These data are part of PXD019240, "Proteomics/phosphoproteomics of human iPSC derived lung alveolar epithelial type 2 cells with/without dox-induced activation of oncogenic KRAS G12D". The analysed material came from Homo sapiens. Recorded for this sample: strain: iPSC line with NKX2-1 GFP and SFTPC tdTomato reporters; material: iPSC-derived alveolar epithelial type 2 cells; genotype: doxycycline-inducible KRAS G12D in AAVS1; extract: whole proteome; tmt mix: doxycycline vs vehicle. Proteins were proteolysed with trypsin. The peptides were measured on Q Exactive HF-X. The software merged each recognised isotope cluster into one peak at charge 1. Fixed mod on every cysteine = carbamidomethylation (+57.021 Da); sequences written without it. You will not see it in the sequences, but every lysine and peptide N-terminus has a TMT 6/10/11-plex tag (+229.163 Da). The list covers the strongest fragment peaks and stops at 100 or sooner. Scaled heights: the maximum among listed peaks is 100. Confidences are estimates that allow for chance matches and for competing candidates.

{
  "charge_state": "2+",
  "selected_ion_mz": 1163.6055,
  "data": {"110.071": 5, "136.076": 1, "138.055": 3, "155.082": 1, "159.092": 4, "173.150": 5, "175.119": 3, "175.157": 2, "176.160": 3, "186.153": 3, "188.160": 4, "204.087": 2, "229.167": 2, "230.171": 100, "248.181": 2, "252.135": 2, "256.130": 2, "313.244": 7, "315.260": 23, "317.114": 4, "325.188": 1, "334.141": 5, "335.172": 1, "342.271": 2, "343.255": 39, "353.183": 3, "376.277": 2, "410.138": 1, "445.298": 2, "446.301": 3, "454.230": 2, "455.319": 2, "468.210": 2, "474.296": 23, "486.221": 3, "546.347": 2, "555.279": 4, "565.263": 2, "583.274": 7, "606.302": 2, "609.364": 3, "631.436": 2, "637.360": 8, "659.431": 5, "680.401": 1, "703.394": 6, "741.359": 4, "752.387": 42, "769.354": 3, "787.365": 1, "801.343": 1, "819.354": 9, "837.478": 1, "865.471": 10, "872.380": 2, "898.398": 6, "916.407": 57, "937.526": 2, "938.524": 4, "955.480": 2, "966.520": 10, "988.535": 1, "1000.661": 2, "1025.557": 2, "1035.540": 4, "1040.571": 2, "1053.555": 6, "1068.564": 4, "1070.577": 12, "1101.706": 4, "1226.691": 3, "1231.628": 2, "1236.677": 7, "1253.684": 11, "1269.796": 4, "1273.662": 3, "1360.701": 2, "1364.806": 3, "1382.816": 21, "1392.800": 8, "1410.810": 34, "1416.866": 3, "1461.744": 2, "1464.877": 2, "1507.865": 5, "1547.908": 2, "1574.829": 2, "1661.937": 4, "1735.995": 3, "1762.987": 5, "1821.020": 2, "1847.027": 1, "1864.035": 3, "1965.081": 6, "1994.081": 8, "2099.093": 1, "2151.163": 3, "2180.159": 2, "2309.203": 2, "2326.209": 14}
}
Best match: IMYDLTSKPPGTTEWE (confident, 99%)
Mods: only the fixed ones
Elemental formula: C100[13C]8H166N20[15N]2O32S
Mass error: -0.2 ppm
Intensity explained: 74%
Backbone bonds with an ion: 13 of 15
Protein's organism: Homo sapiens
Labelled peaks: immonium Y at 136.076, int(PG) at 155.082, immonium W at 159.092, tag ion at 230.171, int(PPG) at 252.135, int(PGT) at 256.130, a1 at 315.260, y2 at 334.141, b1 at 343.255, int(PPGT) at 353.183, int(MYD) at 410.138, int(SK) at 445.298, a2 at 446.301, int(PPGTT) at 454.230, int(KP) at 455.319, b2 at 474.296, int(PGTTE) at 486.221, int(TSK) at 546.347, int(PPGTTE) at 583.274, a3 at 609.364, b3 at 637.360, int(LTSK) at 659.431, b4 at 752.387, y7-H2O at 801.343, y7 at 819.354, a5 at 837.478, b5 at 865.471, y8-H2O at 898.398, y8 at 916.407, a6 at 938.524, b6 at 966.520, b14-NH3++ at 988.535, a7 at 1025.557, b7-H2O at 1035.540, b7 at 1053.555, y9 at 1273.662, y10 at 1360.701, a8 at 1382.816, b8-H2O at 1392.800, b8 at 1410.810, y11 at 1461.744, b9 at 1507.865, y12 at 1574.829, b11 at 1661.937, b12 at 1762.987, b13 at 1864.035, p at 2326.209